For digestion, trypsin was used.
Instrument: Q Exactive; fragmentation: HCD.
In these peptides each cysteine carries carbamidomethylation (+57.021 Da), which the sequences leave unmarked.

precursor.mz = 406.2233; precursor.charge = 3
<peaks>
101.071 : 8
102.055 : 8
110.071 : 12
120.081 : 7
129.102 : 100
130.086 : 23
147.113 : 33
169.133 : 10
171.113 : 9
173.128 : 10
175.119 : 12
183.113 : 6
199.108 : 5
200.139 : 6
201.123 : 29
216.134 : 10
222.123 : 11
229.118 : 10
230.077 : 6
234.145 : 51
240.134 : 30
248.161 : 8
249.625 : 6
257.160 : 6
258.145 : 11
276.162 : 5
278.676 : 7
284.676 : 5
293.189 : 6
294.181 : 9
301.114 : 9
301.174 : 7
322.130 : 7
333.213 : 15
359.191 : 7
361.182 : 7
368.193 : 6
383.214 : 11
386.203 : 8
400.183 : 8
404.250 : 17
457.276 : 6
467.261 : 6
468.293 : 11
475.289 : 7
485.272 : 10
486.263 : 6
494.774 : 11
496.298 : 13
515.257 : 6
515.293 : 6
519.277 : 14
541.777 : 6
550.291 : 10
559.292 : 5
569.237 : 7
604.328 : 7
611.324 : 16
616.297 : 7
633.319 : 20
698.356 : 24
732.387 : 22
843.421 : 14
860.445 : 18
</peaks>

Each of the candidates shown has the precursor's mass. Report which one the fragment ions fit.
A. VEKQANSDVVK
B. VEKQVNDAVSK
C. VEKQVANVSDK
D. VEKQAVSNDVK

Answer: B

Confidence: 99%
Explained peaks: Q immonium (101.071), E immonium (102.055), y1-H2O (129.102), y1-NH3 (130.086), y1 (147.113), internal AV (171.113), a2 (201.123), y2-H2O (216.134), b2 (229.118), internal ND (230.077), y2 (234.145), internal EK-H2O (240.134), internal KQ (257.160), internal EK (258.145), internal NDA (301.114), y3 (333.213), internal EKQ-H2O (368.193), internal EKQ (386.203), internal VNDA (400.183), y4 (404.250), a4 (457.276), b4-H2O (467.261), b4 (485.272), y9-NH3 2+ (486.263), y9 2+ (494.774), y5 (519.277), y10-H2O 2+ (550.291), y10 2+ (559.292), y6-NH3 (616.297), y6 (633.319), y7 (732.387), y8-NH3 (843.421), y8 (860.445)